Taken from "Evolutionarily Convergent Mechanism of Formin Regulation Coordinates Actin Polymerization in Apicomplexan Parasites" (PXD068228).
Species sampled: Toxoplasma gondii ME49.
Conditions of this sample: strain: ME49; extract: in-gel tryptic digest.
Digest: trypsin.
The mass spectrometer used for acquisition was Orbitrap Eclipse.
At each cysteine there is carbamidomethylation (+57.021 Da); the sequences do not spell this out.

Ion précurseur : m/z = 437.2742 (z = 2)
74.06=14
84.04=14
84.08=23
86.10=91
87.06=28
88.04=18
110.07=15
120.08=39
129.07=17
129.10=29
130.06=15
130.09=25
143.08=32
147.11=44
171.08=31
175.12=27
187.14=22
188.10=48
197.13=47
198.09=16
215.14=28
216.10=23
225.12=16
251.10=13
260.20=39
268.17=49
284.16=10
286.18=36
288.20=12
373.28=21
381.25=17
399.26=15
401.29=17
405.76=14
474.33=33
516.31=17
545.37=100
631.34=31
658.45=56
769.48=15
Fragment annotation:
* 147.11 = y1 +K
* 260.20 = y2 +L
* 373.28 = y3 +L
* 474.33 = y4 +T
* 545.37 = y5 +A
* 658.45 = y6 +L
* 216.10 = b2 +NT
* 129.10 = y1-H2O
* 130.09 = y1-NH3
* 198.09 = b2-H2O
* 87.06 = a1
* 188.10 = a2
* 187.14 = internal TL-CO
* 197.13 = internal TL-H2O
* 215.14 = internal TL
* 268.17 = internal TLA-H2O
* 286.18 = internal TLA
* 399.26 = internal LATL
* 74.06 = immonium T
* 84.08 = immonium K-NH3
* 86.10 = immonium L/I
Assignment: NTLATLLK
Chance of being right: 99%
Mods: none; Cleavages seen: 6 of 7; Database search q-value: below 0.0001; From protein: Rhoptry neck protein RON8 (RON8, S8F1T4); Protein's organism: Toxoplasma gondii; Measured neutral mass: 872.534 Da; Stretches of unproven order: N1-T2